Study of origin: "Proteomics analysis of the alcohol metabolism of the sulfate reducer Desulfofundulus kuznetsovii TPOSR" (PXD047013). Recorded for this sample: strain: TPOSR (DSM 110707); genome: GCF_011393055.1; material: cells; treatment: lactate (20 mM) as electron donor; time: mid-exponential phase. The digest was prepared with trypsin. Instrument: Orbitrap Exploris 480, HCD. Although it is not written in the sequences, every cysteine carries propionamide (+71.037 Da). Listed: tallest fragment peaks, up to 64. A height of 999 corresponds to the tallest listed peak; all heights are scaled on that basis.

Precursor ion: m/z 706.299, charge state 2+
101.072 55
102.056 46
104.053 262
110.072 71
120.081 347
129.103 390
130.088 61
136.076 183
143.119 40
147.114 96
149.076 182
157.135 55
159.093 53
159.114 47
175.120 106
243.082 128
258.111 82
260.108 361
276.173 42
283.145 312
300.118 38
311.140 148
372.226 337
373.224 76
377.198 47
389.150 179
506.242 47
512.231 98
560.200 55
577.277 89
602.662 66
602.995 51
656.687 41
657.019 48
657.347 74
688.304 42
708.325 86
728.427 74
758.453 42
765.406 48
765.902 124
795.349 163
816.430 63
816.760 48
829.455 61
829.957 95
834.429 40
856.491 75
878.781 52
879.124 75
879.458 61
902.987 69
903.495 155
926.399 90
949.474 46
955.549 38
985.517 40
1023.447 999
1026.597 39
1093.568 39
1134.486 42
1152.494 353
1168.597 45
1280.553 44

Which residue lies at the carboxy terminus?
R = arginine.

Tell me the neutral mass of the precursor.
M = (m/z − 1.00728) × 2 = 1410.583 Da.

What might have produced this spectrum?
MQEPMSMAEAMR
Est. probability: 0.99
Not ruled out: none

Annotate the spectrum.
* 101.072 = Imm-Q
* 102.056 = Imm-E
* 104.053 = Imm-M
* 175.120 = y1
* 243.082 = b2-NH3
* 258.111 = int. QE
* 260.108 = b2
* 377.198 = y3
* 389.150 = b3
* 506.242 = y4
* 512.231 = y9++
* 577.277 = y5
* 708.325 = y6
* 795.349 = y7
* 926.399 = y8
* 1023.447 = y9
* 1134.486 = y10-H2O
* 1152.494 = y10
* 1280.553 = y11

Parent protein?
Ferredoxin oxidoreductase (GFC01_08280, A0A6N7IS17, Desulfofundulus thermobenzoicus), residues 93 to 104; the same sequence is also encoded elsewhere (other genes: 1).

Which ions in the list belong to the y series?
y1, y3, y4, y5, y6, y7, y8, y9, y10 and y11.

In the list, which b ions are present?
b2 and b3.